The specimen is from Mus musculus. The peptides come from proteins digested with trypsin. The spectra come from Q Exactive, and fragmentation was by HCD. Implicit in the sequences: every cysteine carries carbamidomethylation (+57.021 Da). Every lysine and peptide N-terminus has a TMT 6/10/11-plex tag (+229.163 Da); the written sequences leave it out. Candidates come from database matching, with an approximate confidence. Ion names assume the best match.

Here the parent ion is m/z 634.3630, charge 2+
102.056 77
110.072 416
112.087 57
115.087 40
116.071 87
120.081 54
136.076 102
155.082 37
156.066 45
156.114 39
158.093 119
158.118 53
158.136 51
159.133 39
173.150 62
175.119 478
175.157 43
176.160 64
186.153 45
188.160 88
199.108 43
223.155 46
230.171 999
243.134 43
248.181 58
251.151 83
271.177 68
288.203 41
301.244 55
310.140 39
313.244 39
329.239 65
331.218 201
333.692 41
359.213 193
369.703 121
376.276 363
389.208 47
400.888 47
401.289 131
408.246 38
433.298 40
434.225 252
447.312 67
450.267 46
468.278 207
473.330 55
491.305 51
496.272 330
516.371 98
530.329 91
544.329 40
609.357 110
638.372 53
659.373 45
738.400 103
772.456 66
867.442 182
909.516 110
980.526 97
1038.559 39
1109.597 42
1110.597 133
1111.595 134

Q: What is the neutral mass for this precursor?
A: By the relation M = (m/z − 1.00728) × 2, M is 1266.711 Da.

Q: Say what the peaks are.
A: 175.119 = y1, 288.203 = y2, 401.289 = y3, 530.329 = y4, 659.373 = y5, 772.456 = y6, 909.516 = y7, 359.213 = b1, 496.272 = b2, 609.357 = b3, 738.400 = b4, 369.703 = b4^2, 867.442 = b5, 434.225 = b5^2, 980.526 = b6, 158.093 = y1-NH3, 271.177 = y2-NH3, 331.218 = a1, 468.278 = a2, 223.155 = HI-CO internal, 243.134 = IE internal, 251.151 = HI internal, 102.056 = immonium E, 110.072 = immonium H, 112.087 = immonium R-NH3, 230.171 = whole tag

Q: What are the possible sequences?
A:
#1 EHIEELLR, 0.99

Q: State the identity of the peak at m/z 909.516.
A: What appears at m/z 909.516 is y7, namely the last 7 residues (HIEELLR), charge 1+.